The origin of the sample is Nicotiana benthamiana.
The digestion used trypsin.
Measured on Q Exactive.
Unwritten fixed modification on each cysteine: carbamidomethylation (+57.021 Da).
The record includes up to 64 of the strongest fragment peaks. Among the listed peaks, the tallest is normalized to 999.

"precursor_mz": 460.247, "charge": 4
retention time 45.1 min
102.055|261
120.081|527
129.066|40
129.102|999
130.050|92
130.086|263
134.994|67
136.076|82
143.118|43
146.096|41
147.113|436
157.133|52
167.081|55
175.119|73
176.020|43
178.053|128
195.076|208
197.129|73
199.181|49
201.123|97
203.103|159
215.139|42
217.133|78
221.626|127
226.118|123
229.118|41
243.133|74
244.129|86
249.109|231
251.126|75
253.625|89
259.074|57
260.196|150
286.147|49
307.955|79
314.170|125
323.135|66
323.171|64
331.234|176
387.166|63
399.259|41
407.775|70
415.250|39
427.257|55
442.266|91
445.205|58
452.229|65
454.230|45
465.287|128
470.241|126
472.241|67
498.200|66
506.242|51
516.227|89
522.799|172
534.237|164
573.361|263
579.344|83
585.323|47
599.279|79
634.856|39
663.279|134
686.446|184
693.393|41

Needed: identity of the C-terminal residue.
Residue: lysine (K).

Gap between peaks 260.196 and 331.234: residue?
It works out to 71.038, which fits alanine (A) (residue mass 71.037).

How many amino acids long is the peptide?
A total of 15 residues.

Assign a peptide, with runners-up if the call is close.
#1 EM[Oxidation]KFELDDKILEALK - 99%

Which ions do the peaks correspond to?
[(102.055, "a1"), (120.081, "imm. F"), (129.102, "y1-H2O"), (130.086, "y1-NH3"), (147.113, "y1"), (201.123, "int. LD-CO"), (215.139, "int. EL-CO"), (229.118, "int. LD"), (243.133, "int. EL"), (244.129, "int. DK"), (259.074, "b2-H2O"), (260.196, "y2"), (314.170, "int. LEA"), (331.234, "y3"), (387.166, "b3-H2O"), (399.259, "y7-NH3++"), (407.775, "y7++"), (427.257, "int. ILEA"), (442.266, "y4-H2O"), (465.287, "y8++"), (472.241, "int. LDDK"), (522.799, "y9++"), (534.237, "b4-H2O"), (573.361, "y5"), (579.344, "y10++"), (634.856, "y11-H2O++"), (663.279, "b5-H2O"), (686.446, "y6")]

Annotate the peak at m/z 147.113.
The ion at m/z 147.113 is y1, corresponding to the last residue (K), charge 1+.